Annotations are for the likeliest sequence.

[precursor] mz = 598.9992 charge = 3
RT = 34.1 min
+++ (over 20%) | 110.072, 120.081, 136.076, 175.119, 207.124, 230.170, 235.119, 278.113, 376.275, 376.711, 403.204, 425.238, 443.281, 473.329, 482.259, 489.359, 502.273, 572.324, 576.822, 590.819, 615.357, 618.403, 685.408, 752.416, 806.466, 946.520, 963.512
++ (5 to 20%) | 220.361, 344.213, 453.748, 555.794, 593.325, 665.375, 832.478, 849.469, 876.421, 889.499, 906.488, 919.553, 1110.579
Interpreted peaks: 175.119 y1, 403.204 y3, 502.273 y4, 615.357 y5, 752.416 y6, 376.711 y6(2+), 849.469 y7, 425.238 y7(2+), 906.488 y8, 453.748 y8(2+), 963.512 y9, 482.259 y9(2+), 1110.579 y10, 555.794 y10(2+), 344.213 b1, 443.281 b2, 572.324 b3, 685.408 b4, 832.478 b5, 889.499 b6, 946.520 b7, 590.819 b9(2+), 593.325 p-17(3+), 207.124 internal-PH-28, 235.119 internal-PH, 110.072 imm(H), 120.081 imm(F), 230.170 intact tag
Sequences that fit:
1. [+229.1629]-NVEIFGGPHLVNNR (prob. 99%)
PTMs: a TMT 6/10/11-plex tag on the N-terminus; Molecular formula: C77[13C]4H128N23[15N]O22; Intensity explained: 72%; Bond coverage: 12 of 13; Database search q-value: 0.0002; Neutral mass: 1793.976 Da; Order not fixed by the main ion series: none

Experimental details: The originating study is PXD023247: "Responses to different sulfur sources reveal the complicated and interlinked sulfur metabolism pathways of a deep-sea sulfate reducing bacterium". organism=Oceanidesulfovibrio marinus. Sample details: run type: fraction series; strain: CS1; material: cells. The digesting enzyme was trypsin. Peptides were fragmented with HCD and the spectra were recorded on Q Exactive Plus.